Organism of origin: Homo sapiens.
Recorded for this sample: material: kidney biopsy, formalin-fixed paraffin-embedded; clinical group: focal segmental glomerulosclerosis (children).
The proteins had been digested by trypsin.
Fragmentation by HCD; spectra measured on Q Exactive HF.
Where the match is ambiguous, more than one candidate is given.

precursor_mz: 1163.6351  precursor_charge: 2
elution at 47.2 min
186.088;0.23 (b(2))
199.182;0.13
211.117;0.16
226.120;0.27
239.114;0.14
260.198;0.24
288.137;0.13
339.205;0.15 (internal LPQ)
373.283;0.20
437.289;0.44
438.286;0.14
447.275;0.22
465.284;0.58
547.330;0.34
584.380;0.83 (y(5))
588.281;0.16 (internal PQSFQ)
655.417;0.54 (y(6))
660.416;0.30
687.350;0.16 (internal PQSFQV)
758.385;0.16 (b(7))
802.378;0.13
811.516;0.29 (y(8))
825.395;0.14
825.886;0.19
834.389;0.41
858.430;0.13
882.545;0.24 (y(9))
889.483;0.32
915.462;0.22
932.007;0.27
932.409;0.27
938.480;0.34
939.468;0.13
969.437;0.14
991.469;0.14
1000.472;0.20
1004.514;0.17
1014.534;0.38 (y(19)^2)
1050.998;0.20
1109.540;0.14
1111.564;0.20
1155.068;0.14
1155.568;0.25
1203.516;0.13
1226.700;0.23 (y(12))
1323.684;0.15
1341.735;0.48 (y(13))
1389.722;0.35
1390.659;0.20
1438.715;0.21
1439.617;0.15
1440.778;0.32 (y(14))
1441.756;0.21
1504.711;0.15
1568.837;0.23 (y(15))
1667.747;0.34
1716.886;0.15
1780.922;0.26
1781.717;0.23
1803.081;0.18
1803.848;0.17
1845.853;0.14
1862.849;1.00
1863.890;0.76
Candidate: ANLPQSFQVDTSK[+27.9949]AGVAPLQVK (40%) or none of these (60%)